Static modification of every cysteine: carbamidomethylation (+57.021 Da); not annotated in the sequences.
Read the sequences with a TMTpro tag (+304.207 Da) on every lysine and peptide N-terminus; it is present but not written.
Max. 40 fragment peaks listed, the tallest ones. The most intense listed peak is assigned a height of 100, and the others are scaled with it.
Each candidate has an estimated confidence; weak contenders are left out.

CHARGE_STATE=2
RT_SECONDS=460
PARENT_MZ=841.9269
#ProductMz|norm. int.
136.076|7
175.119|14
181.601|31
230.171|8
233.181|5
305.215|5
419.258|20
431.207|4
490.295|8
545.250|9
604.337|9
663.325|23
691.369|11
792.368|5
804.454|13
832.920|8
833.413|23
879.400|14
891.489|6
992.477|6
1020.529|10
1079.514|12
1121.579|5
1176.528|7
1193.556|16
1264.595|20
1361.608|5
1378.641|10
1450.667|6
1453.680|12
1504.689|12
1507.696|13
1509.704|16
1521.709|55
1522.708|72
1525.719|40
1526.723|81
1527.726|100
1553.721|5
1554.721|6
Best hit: NANSLSETNCLR
Confidence: secure
Alternatives: nothing close
Calculated mass: 1681.8378 Da
Cleavages seen: 9 of 11
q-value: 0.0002
From protein: Biorientation of chromosomes in cell division protein 1-like 1 (Bod1l, E9Q6J5)
Taxon: Mus musculus
Ion assignments: 175.119 is y1 | 663.325 is y5 | 792.368 is y6 | 879.400 is y7 | 992.477 is y8 | 1079.514 is y9 | 1193.556 is y10 | 1264.595 is y11 | 419.258 is b1 | 490.295 is b2 | 604.337 is b3 | 691.369 is b4 | 804.454 is b5 | 891.489 is b6 | 1020.529 is b7 | 1121.579 is b8 | 431.207 is y3-NH3 | 545.250 is y4-NH3 | 1176.528 is y10-NH3 | 832.920 is parent-H2O++ | 833.413 is parent-NH3++ | 305.215 is whole tag

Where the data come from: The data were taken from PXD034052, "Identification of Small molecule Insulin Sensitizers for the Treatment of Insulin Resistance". In terms of species, the sample is from Mus musculus. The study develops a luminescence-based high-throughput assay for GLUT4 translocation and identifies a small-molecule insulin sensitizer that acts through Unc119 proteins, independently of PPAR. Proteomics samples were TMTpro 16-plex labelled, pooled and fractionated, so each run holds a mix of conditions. Conditions of this sample: multiplex: pooled TMTpro-16plex channels of mixed experimental conditions. Cleavage enzyme: trypsin. Instrument: Orbitrap Eclipse (fragmentation by HCD).